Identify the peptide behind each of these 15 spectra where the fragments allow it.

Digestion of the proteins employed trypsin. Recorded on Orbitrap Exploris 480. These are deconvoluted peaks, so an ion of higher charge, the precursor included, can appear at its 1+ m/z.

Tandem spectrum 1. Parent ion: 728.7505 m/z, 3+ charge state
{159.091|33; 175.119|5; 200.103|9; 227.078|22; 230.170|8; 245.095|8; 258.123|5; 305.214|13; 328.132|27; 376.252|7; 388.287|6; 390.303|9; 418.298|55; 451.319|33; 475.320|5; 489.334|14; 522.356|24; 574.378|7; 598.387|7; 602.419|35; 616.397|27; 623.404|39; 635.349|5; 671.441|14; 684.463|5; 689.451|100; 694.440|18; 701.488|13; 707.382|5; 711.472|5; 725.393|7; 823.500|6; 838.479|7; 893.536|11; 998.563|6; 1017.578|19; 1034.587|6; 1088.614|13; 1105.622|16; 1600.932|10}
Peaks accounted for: 689.451 is b4; 623.404 is y3; 602.419 is b3; 451.319 is y1; 159.091 is immonium W; 522.356 is y2; 694.440 is y4; 1105.622 is b8; 489.334 is b2; 671.441 is b4-H2O; 305.214 is intact tag; 893.536 is y6; 200.103 is AQ internal; 245.095 is PM(+15.99) internal; 376.252 is b1; 1034.587 is b7; 258.123 is AW internal
ID: (+304.21)-ALLSPM(+15.99)TAWAQATAK(+304.21)
Match confidence: 0.99
Calculated monoisotopic mass: 2183.2270 Da
Explained intensity: 58%

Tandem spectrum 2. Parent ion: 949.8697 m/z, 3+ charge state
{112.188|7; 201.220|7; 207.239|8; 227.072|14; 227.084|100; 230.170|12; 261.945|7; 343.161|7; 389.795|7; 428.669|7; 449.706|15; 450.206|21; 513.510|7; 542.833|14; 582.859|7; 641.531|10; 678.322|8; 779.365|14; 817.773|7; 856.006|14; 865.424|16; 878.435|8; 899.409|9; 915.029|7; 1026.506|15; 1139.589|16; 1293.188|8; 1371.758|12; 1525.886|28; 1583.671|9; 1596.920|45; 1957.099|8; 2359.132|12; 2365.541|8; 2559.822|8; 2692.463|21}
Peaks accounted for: 1596.920 is b10; 1525.886 is b9; 542.833 is b4(2+); 779.365 is y6; 678.322 is y5; 878.435 is y7; 343.161 is AGVD internal
ID: (+304.21)-FK(+304.21)AEVAGVDALLFVTPEYNR
Match confidence: 0.90
Calculated monoisotopic mass: 2846.5828 Da
Explained intensity: 24%

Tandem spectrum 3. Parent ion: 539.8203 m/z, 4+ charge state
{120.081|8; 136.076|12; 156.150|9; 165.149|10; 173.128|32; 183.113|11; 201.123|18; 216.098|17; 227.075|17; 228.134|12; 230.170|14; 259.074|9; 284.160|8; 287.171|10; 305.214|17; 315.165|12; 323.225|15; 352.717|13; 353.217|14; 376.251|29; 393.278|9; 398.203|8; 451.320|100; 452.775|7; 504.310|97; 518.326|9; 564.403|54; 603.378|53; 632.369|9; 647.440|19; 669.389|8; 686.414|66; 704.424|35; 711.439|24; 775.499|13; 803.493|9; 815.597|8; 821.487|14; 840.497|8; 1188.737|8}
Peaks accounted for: 451.320 is y1; 504.310 is b2; 686.414 is b4-H2O; 564.403 is y2; 603.378 is b3; 704.424 is b4; 173.128 is VT-CO internal; 376.251 is b1; 711.439 is y3; 647.440 is y3-CH4SO; 201.123 is VT internal; 305.214 is intact tag; 216.098 is SGA internal; 821.487 is y4-H2O; 775.499 is a5; 228.134 is QV internal; 315.165 is VSGA internal; 183.113 is VT-H2O internal; 803.493 is b5
ID: (+304.21)-AQVTVTVSGAVQM(+15.99)LK(+304.21)
Match confidence: 0.99
Calculated monoisotopic mass: 2155.2532 Da
Explained intensity: 75%

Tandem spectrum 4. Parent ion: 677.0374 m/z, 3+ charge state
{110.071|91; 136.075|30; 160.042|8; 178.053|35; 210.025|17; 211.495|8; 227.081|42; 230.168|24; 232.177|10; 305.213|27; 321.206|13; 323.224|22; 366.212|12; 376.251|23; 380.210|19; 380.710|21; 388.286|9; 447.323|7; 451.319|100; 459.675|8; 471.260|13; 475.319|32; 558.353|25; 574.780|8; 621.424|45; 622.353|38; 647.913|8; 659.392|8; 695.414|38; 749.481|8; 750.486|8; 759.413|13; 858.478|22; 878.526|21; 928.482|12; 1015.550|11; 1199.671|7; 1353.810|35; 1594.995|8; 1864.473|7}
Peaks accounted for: 451.319 is y1; 110.071 is immonium H; 621.424 is y3; 695.414 is b4-CH4SO; 622.353 is b3; 475.319 is b2; 136.075 is immonium Y; 305.213 is intact tag; 558.353 is b3-CH4SO; 376.251 is b1; 858.478 is b5-CH4SO; 878.526 is y5; 380.210 is b4(2+); 759.413 is b4; 749.481 is y4; 447.323 is a2
ID: (+304.21)-AVM(+15.99)HYTQEQGIK(+304.21)
Match confidence: 0.99
Calculated monoisotopic mass: 2028.0959 Da
Explained intensity: 60%

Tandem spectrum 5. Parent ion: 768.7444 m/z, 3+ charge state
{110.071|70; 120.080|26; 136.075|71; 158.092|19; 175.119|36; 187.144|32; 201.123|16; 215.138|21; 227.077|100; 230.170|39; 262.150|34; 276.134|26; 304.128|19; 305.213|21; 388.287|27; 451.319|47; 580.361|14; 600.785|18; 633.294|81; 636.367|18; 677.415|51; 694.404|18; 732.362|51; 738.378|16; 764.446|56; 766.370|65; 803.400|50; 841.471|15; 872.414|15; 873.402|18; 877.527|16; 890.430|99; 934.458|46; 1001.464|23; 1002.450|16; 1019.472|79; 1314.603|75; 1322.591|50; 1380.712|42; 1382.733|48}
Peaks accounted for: 1314.603 is b9; 110.071 is immonium H; 766.370 is b4; 764.446 is y4; 677.415 is y3; 451.319 is y1; 934.458 is b6; 305.213 is intact tag; 600.785 is b8(2+); 738.378 is a4; 877.527 is y5; 580.361 is y2
ID: (+304.21)-DNTMPAHENLLSPEK(+304.21)
Match confidence: 0.99
Calculated monoisotopic mass: 2303.2077 Da
Explained intensity: 31%

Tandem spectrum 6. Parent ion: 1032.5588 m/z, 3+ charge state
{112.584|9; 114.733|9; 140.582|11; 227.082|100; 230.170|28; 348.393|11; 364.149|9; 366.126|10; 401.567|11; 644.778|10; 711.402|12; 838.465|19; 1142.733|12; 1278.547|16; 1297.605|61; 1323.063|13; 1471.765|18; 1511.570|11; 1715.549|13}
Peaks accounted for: 1297.605 is y9; 838.465 is b5; 711.402 is y3; 364.149 is TFD internal
ID: (+304.21)-GITFDTGGISLK(+304.21)PGEGMDEMK(+304.21)
Match confidence: 0.60
Lower-ranked matches: something unlisted, probability 0.40

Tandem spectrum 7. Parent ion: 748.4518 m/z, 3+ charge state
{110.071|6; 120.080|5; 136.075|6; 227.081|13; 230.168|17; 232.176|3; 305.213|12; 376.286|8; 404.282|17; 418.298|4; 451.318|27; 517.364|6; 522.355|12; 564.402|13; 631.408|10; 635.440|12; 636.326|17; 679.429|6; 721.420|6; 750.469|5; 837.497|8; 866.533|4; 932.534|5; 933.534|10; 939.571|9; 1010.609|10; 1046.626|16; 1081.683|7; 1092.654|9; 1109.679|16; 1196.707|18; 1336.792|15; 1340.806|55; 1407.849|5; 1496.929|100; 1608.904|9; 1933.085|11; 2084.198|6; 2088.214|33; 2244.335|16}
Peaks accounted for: 451.318 is y1; 1196.707 is b6; 1109.679 is b5; 305.213 is intact tag; 522.355 is y2; 635.440 is y3; 1010.609 is b4; 1092.654 is b5-NH3; 1608.904 is b10; 939.571 is b3; 837.497 is y5; 1081.683 is a5; 750.469 is y4
ID: (+304.21)-SK(+304.21)DAVSPLSDLAK(+304.21)
Match confidence: 0.99
Calculated monoisotopic mass: 2242.3354 Da
Explained intensity: 27%

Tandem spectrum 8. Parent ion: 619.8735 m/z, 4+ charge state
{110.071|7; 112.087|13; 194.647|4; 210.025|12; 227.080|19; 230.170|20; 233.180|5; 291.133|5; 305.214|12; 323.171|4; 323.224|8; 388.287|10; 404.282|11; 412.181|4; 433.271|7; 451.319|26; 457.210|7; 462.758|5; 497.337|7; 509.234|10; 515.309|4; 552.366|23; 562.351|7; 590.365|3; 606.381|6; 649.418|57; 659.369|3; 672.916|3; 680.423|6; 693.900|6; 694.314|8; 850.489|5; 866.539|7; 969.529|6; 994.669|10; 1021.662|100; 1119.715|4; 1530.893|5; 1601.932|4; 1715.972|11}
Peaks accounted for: 1021.662 is b4; 649.418 is y3; 451.319 is y1; 552.366 is y2; 305.214 is intact tag; 404.282 is b1; 509.234 is PPQAD internal; 412.181 is PQAD internal; 323.171 is PPQ internal
ID: (+304.21)-VANK(+304.21)PPQADANLPTK(+304.21)
Match confidence: 0.90
Calculated monoisotopic mass: 2475.4631 Da
Explained intensity: 52%

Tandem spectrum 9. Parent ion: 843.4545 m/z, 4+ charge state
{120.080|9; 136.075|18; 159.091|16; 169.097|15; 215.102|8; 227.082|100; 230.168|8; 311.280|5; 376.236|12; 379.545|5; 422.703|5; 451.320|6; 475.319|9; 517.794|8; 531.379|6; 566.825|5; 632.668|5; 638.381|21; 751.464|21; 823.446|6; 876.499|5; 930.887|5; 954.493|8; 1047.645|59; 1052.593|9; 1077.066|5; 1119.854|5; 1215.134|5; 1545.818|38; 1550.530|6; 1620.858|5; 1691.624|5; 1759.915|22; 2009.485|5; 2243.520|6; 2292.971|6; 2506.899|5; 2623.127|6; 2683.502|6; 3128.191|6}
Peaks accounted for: 1047.645 is y6; 1545.818 is y10; 1759.915 is y12; 638.381 is b3; 751.464 is b4; 136.075 is immonium Y; 169.097 is PA internal; 1052.593 is b7; 120.080 is immonium F; 475.319 is b2; 215.102 is VD internal; 451.320 is y1
ID: (+304.21)-AVYIVDSPAMLFDVGYYDPTELRK(+304.21)
Match confidence: 0.90
Calculated monoisotopic mass: 3369.7816 Da
Explained intensity: 47%

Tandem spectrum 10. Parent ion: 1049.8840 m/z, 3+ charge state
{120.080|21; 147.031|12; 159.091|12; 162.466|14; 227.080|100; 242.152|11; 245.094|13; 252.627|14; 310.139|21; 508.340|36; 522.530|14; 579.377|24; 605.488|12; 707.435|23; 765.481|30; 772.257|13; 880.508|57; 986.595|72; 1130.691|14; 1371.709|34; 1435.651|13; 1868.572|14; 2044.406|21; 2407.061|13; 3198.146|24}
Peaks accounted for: 986.595 is y7-CH4SO; 880.508 is b5; 508.340 is y2; 1371.709 is b9; 765.481 is b4; 579.377 is y3; 707.435 is y4; 120.080 is immonium F; 159.091 is immonium W
ID: (+304.21)-TVFLDFQTDPTENVWPM(+15.99)VQAGK(+304.21)
Match confidence: 0.90
Calculated monoisotopic mass: 3146.6244 Da
Explained intensity: 49%

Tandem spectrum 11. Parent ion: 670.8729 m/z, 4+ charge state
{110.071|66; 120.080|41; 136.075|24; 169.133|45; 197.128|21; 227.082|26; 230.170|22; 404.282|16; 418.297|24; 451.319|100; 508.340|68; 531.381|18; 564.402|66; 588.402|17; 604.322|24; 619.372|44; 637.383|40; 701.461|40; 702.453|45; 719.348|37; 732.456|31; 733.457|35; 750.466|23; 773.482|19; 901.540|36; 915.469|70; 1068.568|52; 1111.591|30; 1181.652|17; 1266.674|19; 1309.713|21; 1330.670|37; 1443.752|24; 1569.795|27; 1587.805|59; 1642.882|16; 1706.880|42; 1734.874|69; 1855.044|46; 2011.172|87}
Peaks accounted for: 451.319 is y1; 1734.874 is b14; 508.340 is y2; 110.071 is immonium H; 1587.805 is b13; 169.133 is PV-CO internal; 619.372 is y3-H2O; 1706.880 is a14; 120.080 is immonium F; 637.383 is y3; 1330.670 is b10; 732.456 is y4-H2O; 1569.795 is b13-H2O; 1443.752 is b11; 750.466 is y4; 197.128 is PV internal; 1266.674 is b10-CH4SO
ID: (+304.21)-DVM(+15.99)ALSAQHGISGFPVLEGK(+304.21)
Match confidence: 0.90
Calculated monoisotopic mass: 2679.4551 Da
Explained intensity: 49%

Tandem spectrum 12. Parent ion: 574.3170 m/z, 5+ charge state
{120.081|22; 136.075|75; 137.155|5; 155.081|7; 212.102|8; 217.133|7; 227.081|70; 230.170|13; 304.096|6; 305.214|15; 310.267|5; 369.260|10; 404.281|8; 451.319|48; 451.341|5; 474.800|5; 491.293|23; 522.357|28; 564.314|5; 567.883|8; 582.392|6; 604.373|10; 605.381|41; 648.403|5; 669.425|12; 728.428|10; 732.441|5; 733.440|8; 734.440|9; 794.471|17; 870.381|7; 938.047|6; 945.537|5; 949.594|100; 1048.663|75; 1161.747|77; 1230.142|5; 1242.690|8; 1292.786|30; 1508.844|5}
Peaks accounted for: 949.594 is b3; 1161.747 is b5; 1048.663 is b4; 136.075 is immonium Y; 451.319 is y1; 1292.786 is b6; 522.357 is y2; 120.081 is immonium F; 305.214 is intact tag; 669.425 is y3; 369.260 is b1(2+); 728.428 is b7(2+); 212.102 is GGP internal; 155.081 is GP internal; 304.096 is GMD internal
ID: (+304.21)-K(+304.21)PDVIMYGGMDATGGPFAK(+304.21)
Match confidence: 0.99
Calculated monoisotopic mass: 2866.5543 Da
Explained intensity: 64%

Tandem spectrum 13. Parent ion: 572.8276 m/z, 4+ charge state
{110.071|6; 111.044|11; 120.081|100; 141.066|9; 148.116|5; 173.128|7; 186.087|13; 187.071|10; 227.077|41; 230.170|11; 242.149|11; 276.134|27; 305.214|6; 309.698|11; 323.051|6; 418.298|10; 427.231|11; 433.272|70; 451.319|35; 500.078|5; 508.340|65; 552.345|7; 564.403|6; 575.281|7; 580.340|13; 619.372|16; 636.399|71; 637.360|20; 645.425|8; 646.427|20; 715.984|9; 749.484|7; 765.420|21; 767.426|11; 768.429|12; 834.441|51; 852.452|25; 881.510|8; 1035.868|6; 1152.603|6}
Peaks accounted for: 120.081 is immonium F; 636.399 is y3; 433.272 is b1; 508.340 is y2; 834.441 is b5-H2O; 451.319 is y1; 276.134 is FQ internal; 852.452 is b5; 765.420 is b4; 637.360 is b3; 619.372 is y3-NH3; 186.087 is GQ internal; 580.340 is b2; 242.149 is QL internal; 187.071 is GE internal; 749.484 is y4; 552.345 is a2; 305.214 is intact tag
ID: (+304.21)-QFGQSIGEFQLIQGK(+304.21)
Match confidence: 0.99
Calculated monoisotopic mass: 2287.2822 Da
Explained intensity: 72%

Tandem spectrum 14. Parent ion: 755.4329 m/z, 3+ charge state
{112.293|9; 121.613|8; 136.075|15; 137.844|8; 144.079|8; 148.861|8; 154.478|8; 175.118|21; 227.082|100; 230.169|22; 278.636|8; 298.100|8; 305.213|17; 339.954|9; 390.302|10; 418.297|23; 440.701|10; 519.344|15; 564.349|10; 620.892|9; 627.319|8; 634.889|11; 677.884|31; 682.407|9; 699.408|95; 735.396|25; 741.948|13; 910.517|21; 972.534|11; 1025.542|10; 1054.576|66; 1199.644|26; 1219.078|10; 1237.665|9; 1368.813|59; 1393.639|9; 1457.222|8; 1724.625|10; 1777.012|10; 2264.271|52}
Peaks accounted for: 2264.271 is p; 677.884 is y9(2+); 735.396 is y10(2+); 418.297 is b1; 910.517 is b5; 175.118 is y1; 305.213 is intact tag; 136.075 is immonium Y; 519.344 is b2; 564.349 is y4; 390.302 is a1; 682.407 is b3
ID: (+304.21)-ITYIDGDK(+304.21)GELLYR
Match confidence: 0.98
Calculated monoisotopic mass: 2263.2709 Da
Explained intensity: 30%

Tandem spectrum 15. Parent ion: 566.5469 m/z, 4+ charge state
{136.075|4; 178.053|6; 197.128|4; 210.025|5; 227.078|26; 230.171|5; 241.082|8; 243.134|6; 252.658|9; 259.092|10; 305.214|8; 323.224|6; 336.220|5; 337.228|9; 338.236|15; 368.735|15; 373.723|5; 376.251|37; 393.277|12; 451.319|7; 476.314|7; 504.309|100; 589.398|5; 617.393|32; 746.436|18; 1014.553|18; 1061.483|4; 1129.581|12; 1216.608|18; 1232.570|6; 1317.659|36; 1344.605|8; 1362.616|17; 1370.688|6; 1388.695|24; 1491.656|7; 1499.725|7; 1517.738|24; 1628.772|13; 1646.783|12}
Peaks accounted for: 504.309 is b2; 376.251 is b1; 1317.659 is y8; 617.393 is b3; 1388.695 is y9; 1517.738 is y10; 746.436 is b4; 1014.553 is y5; 1216.608 is y7; 368.735 is y3(2+); 1628.772 is y11-H2O; 1129.581 is y6; 1646.783 is y11; 259.092 is EE internal; 241.082 is EE-H2O internal; 305.214 is intact tag; 1499.725 is y10-H2O; 451.319 is y1; 476.314 is a2; 1370.688 is y9-H2O; 243.134 is IE internal; 589.398 is a3; 136.075 is immonium Y
ID: (+304.21)-AQIEEATSDYDREK(+304.21)
Match confidence: 0.99
Calculated monoisotopic mass: 2262.1625 Da
Explained intensity: 74%